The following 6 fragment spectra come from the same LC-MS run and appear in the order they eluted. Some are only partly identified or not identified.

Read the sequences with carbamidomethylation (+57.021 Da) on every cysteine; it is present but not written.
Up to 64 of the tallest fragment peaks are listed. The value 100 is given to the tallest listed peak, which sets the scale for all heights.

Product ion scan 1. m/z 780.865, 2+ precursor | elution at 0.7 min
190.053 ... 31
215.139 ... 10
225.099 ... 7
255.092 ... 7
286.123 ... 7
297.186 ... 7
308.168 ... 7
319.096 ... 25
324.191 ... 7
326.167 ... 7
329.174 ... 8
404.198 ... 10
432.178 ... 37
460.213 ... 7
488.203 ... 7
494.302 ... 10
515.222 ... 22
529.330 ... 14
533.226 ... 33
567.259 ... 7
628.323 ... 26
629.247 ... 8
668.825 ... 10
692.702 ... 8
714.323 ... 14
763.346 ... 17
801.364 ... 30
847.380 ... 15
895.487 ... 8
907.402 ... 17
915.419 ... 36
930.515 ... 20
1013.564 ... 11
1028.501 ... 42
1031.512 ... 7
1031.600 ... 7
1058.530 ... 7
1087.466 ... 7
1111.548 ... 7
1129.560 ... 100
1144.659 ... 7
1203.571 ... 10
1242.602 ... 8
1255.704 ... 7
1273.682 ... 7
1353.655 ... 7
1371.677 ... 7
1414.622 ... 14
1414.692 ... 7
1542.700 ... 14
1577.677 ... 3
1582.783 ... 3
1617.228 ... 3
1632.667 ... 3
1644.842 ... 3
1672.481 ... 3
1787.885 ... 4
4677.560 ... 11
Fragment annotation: y8 (915.419), y9 (1028.501), y10 (1129.560), y12 (1371.677), b1 (190.053), b2 (319.096), b3 (432.178), b4 (533.226), b7 (847.380), b12 (1414.622), y5-H3PO4 (529.330), y9-H3PO4 (930.515), y10-H2O (1111.548), y11-H3PO4 (1144.659), y12-H3PO4 (1273.682), y12-H2O (1353.655), b4-H2O (515.222), b11-H3PO4 (1203.571), int(LT) (215.139)
Putative peptide: [+42.0106]-M[+15.9949]ELTLNSSSS[+79.9663]LIK
Probability: 45%
Could also be: [+42.0106]-M[+15.9949]ELTLNSSS[+79.9663]SLIK 45%
The peaks do not settle the modification site.

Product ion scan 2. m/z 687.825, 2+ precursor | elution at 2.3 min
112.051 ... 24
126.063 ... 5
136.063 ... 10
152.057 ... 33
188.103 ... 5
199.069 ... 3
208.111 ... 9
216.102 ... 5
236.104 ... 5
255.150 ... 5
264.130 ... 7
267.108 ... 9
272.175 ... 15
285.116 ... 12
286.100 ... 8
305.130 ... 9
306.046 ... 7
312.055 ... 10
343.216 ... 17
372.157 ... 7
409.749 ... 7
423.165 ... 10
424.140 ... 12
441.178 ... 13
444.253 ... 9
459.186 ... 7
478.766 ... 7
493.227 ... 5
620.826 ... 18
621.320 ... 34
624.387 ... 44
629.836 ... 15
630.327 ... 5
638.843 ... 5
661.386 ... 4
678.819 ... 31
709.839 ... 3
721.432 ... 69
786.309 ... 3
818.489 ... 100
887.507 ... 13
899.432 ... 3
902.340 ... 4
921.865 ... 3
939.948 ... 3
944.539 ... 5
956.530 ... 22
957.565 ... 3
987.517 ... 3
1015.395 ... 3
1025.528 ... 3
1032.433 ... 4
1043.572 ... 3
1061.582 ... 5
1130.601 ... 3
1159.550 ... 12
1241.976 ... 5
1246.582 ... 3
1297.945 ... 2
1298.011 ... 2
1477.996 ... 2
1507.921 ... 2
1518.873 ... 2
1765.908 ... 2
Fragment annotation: y2 (272.175), y6 (624.387), y7 (721.432), y8 (818.489), y8^2+ (409.749), y11 (1159.550), y12 (1246.582), b2 (216.102), b10 (1032.433), y2-NH3 (255.150), y9-H3PO4 (887.507), y9-H3PO4^2+ (444.253), y11-H3PO4 (1061.582), b2-NH3 (199.069), b3-H2O (285.116), b3-NH3 (286.100), b4-H2O (372.157), b5-H3PO4 (459.186), b9-NH3 (902.340), b10-NH3 (1015.395), a2 (188.103), p-H3PO4^2+ (638.843), p-H2O^2+ (678.819)
Putative peptide: QSSSS[+79.9663]PPPALAPR
Probability: 98%
Could also be: none found

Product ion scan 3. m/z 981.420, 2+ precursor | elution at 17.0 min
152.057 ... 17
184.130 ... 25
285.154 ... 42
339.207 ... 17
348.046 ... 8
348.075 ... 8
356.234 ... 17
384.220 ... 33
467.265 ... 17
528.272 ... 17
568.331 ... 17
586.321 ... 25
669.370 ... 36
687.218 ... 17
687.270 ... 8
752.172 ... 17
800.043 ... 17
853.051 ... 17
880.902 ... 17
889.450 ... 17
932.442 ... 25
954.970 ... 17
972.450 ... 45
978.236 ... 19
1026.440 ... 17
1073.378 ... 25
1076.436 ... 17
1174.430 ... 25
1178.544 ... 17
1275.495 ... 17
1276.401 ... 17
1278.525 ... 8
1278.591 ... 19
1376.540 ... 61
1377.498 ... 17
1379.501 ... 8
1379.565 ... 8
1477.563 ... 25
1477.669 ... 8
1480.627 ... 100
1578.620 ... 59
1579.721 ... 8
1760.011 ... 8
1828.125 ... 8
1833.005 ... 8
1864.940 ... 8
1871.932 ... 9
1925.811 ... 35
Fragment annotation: y9 (1073.378), y10 (1174.430), y11 (1275.495), y12 (1376.540), y13 (1477.563), y14 (1578.620), b4 (285.154), b5 (384.220), b7 (586.321), b10 (889.450), y10-H3PO4 (1076.436), y12-H3PO4 (1278.525), y13-H3PO4 (1379.565), y14-H3PO4 (1480.627), y15-H3PO4 (1579.721), b6-H2O (467.265), p-H3PO4^2+ (932.442)
Putative peptide: AAAAVTTTTTDSLAS[+79.9663]DDDR
Probability: 60%
Could also be: AAAAVTTTTTDS[+79.9663]LASDDDR 25%
The peaks do not settle the modification site.

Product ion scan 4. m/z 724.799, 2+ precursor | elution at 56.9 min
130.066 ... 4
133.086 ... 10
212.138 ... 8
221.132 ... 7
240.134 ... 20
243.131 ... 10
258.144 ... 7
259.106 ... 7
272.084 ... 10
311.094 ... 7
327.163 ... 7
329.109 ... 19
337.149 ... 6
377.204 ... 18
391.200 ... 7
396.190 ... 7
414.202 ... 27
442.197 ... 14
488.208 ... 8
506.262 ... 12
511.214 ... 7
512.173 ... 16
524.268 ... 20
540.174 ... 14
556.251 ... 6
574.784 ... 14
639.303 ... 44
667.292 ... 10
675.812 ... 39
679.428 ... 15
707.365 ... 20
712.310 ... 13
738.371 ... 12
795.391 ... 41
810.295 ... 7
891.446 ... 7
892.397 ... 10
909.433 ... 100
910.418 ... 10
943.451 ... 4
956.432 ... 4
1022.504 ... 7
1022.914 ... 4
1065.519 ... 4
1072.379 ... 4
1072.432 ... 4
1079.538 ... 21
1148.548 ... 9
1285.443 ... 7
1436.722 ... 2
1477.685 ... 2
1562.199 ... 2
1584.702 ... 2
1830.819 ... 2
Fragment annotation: y3 (377.204), y4 (524.268), y5 (639.303), y6 (738.371), y7 (795.391), y8 (909.433), y9 (1022.504), y10 (1079.538), b5 (540.174), b8 (810.295), b10 (1072.379), y2-H2O (258.144), y4-H2O (506.262), y8-NH3 (892.397), y11-H3PO4 (1148.548), y11-H3PO4^2+ (574.784), b3-H3PO4 (272.084), b4-H3PO4 (329.109), b5-H3PO4 (442.197), b12-NH3 (1285.443), a5 (512.173), p-H3PO4^2+ (675.812)
Putative peptide: SDS[+79.9663]GINGVDFTEK
Probability: 95%
Could also be: none found

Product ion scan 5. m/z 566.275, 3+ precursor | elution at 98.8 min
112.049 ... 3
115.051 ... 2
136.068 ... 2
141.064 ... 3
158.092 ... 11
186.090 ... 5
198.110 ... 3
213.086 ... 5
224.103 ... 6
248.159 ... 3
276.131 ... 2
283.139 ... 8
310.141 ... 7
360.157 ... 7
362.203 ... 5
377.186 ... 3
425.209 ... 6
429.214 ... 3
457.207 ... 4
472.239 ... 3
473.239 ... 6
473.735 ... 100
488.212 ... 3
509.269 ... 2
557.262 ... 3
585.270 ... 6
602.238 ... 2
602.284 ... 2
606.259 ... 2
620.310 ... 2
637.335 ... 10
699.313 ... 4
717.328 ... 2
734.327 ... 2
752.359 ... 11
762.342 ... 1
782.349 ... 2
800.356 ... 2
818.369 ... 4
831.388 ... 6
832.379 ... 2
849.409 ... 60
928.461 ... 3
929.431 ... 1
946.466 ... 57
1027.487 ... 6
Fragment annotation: no ion series assigned
Putative peptide: unassigned
Seems to contain ions of: NAPPDFQNTK (2+), giving y2 (248.159), b3 (283.139), y3 (362.203), y5 (637.335), y6 (752.359), y7 (849.409), y8 (946.466)

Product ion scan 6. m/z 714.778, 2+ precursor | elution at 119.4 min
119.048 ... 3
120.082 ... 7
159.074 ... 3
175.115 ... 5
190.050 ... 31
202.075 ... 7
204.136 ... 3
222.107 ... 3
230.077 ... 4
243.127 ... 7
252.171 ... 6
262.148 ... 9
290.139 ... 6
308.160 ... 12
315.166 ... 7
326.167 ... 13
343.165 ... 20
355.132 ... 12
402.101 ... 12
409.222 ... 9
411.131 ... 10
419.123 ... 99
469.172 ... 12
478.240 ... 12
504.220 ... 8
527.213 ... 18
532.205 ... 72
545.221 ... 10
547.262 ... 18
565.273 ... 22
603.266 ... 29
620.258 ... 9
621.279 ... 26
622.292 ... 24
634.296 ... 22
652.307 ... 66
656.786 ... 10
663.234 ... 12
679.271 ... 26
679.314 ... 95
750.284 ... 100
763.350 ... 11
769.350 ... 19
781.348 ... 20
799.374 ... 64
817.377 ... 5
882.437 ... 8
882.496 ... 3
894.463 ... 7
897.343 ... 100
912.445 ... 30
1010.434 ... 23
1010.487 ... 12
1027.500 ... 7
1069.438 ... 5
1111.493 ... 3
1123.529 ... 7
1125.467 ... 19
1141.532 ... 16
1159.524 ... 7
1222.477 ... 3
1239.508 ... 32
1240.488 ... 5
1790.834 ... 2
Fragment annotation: y2 (262.148), y3 (409.222), y6 (750.284), y7 (897.343), y8 (1010.434), y9 (1125.467), y10 (1239.508), y10^2+ (620.258), b1 (190.050), b3 (419.123), b4 (532.205), b5 (679.271), y4-H3PO4 (478.240), y5-H3PO4 (565.273), y6-H3PO4 (652.307), y7-H3PO4 (799.374), y8-H3PO4 (912.445), y9-H3PO4 (1027.500), y10-H3PO4 (1141.532), y10-NH3 (1222.477), b3-NH3 (402.101), b9-H3PO4 (1069.438), int(ND) (230.077), imm. F (120.082)
Putative peptide: [+42.0106]-M[+15.9949]NDLFSSS[+79.9663]FSR
Probability: 95%
Could also be: none found

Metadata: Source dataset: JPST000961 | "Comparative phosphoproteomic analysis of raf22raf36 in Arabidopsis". Sample species: Arabidopsis thaliana. The sample was digested using trypsin. Analysis was carried out on TripleTOF 5600.